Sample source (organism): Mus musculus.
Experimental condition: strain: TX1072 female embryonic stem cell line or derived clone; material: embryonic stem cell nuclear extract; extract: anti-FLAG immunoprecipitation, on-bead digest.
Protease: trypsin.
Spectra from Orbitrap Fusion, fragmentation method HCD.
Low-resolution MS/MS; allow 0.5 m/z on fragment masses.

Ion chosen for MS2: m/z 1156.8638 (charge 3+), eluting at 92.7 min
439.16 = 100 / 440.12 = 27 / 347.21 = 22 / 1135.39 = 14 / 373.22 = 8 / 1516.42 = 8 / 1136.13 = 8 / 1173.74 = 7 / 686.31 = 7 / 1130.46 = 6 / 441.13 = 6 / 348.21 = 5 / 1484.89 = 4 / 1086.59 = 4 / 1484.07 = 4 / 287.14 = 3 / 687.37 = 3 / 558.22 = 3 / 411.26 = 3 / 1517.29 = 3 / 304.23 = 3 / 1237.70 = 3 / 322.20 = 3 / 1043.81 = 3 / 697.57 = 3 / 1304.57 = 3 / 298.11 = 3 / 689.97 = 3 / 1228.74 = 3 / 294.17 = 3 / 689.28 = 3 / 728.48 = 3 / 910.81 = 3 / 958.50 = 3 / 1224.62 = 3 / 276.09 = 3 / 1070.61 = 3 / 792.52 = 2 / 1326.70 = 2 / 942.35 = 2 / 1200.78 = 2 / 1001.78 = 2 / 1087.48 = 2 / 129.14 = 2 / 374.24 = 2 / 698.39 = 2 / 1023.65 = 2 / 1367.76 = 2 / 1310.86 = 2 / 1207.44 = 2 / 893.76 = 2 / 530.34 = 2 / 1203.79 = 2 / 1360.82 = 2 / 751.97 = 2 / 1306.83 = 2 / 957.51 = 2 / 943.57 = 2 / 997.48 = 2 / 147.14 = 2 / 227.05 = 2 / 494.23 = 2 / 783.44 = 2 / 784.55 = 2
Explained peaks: 147.14 is y1 +K; 294.17 is y2 +M[Oxidation]; 494.23 is y4 +SI; 957.51 is y8; 1086.59 is y9 +E; 697.57 is y12++ +GIH; 792.52 is y14++ +SC; 1310.86 is y23++; 304.23 is b2 +FR; 439.16 is b3 +C[Dioxidation]; 728.48 is b12++; 129.14 is y1-H2O; 287.14 is b2-NH3; 411.26 is a3; 440.12 is b3 iso1; 1087.48 is y9 iso1
Possible peptides: {"FRC[Dioxidation]PEALFQPSFLGMESCGIHETTFNSIM[Oxidation]K": "doubtful", "FRCPEALFQPSFLGM[Dioxidation]ESCGIHETTFNSIM[Oxidation]K": "doubtful", "FRCPEALFQPSFLGMESC[Dioxidation]GIHETTFNSIM[Oxidation]K": "doubtful"}